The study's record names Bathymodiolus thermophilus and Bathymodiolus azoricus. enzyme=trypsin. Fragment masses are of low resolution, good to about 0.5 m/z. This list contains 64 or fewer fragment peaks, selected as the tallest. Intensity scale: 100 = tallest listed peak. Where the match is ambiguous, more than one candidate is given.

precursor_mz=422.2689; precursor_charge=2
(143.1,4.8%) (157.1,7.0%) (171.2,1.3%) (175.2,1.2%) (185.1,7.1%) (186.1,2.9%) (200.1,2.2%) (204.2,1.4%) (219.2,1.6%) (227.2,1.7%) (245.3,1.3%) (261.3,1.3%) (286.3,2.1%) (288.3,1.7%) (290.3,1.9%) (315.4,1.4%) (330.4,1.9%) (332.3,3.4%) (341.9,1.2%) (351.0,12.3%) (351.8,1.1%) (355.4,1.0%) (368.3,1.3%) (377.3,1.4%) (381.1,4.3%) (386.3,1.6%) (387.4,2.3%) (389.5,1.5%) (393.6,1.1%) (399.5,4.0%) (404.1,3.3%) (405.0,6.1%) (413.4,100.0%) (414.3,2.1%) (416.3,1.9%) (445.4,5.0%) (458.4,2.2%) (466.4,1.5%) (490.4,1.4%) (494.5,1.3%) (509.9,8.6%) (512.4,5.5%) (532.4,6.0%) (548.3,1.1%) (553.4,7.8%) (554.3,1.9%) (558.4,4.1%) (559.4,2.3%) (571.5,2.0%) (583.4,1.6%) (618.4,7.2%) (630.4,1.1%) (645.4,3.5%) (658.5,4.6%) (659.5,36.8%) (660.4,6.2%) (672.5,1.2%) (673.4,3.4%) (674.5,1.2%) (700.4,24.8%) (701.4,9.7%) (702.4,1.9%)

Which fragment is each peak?
332.3,y3
445.4,y4
558.4,y5
659.5,y6
185.1,b2
286.3,b3
399.5,b4
512.4,b5
157.1,a2
413.4,parent-18^2
660.4,y6 isotope

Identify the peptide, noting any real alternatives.
AITLIANK (confidence 0.99)

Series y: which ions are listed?
y3, y4, y5 and y6.

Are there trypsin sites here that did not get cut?
None present.

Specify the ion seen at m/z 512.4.
The m/z 512.4 peak is b5, meaning the first 5 residues (AITLI), charge 1+.